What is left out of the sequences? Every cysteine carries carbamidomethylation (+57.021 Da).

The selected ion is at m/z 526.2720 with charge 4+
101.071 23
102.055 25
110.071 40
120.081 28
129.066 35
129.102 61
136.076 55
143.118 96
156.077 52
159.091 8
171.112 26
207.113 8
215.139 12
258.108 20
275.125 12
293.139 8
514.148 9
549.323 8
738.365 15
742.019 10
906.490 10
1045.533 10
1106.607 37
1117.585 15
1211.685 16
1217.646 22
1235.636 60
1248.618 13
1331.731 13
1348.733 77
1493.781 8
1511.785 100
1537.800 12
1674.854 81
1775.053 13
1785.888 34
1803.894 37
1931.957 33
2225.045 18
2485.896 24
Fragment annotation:
ion	m/z
y1	156.077
y2	293.139
y4	549.323
y7	906.490
y9	1106.607
y10	1235.636
y11	1348.733
y12	1511.785
y13	1674.854
y14	1803.894
y16	1931.957
b2	171.112
y2-H2O	275.125
y10-H2O	1217.646
y12-H2O	1493.781
y14-H2O	1785.888
a2	143.118
internal GA-CO	101.071
internal GA	129.066
internal GAE	258.108
imm(E)	102.055
imm(H)	110.071
imm(Y)	136.076
Top hit: AVGAEYYLESLNKDKKHH [0.99]
Molecular formula: C94H144N26O29 | Theoretical neutral mass: 2101.0593 Da | Share of listed intensity explained: 76% | Bond coverage: 11 of 17 | Species: Homo sapiens | Observed mass: 2101.059 Da

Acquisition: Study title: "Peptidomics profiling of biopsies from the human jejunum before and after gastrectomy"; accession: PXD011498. Species sampled: Homo sapiens. Sample details: material: jejunum biopsy tissue; extract: peptides, guanidine HCl homogenate, acetonitrile precipitation, HLB solid phase extraction, reduced and alkylated. The peptides were not produced by a protease digestion step. Tandem mass spectra were obtained on Q Exactive.